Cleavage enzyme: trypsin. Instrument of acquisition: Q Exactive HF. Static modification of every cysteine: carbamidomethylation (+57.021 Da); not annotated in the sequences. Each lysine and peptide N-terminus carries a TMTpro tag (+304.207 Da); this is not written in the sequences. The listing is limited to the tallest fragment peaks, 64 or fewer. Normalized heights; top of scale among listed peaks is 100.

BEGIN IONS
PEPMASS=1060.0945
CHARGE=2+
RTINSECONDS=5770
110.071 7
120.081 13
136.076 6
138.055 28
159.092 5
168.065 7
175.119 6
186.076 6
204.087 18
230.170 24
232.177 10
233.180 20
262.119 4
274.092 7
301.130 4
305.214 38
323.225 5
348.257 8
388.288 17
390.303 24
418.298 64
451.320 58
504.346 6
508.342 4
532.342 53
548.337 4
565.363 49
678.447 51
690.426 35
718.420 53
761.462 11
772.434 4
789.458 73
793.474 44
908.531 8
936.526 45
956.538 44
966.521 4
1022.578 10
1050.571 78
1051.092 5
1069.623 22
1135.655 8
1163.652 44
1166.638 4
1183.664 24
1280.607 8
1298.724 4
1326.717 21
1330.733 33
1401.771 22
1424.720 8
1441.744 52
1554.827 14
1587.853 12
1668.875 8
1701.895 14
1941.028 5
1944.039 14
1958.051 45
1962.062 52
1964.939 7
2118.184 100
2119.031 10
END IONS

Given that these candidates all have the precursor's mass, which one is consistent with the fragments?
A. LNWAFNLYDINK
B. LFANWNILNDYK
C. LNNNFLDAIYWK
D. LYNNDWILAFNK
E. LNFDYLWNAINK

The answer is A.

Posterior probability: 0.99
Peak labels:
120.081	imm(F)
136.076	imm(Y)
159.092	imm(W)
262.119	int FN
301.130	int NW
305.214	intact tag
390.303	a1+
418.298	b1+
451.320	y1+
504.346	a2+
532.342	b2+
548.337	y2-NH3+
565.363	y2+
678.447	y3+
690.426	a3+
718.420	b3+
761.462	a4+
772.434	b4-NH3+
789.458	b4+
793.474	y4+
908.531	a5+
936.526	b5+
956.538	y5+
1022.578	a6+
1050.571	b6+
1051.092	precursor-H2O++
1069.623	y6+
1135.655	a7+
1163.652	b7+
1166.638	y7-NH3+
1183.664	y7+
1298.724	a8+
1326.717	b8+
1330.733	y8+
1401.771	y9+
1424.720	b9-NH3+
1441.744	b9+
1554.827	b10+
1587.853	y10+
1668.875	b11+
1701.895	y11+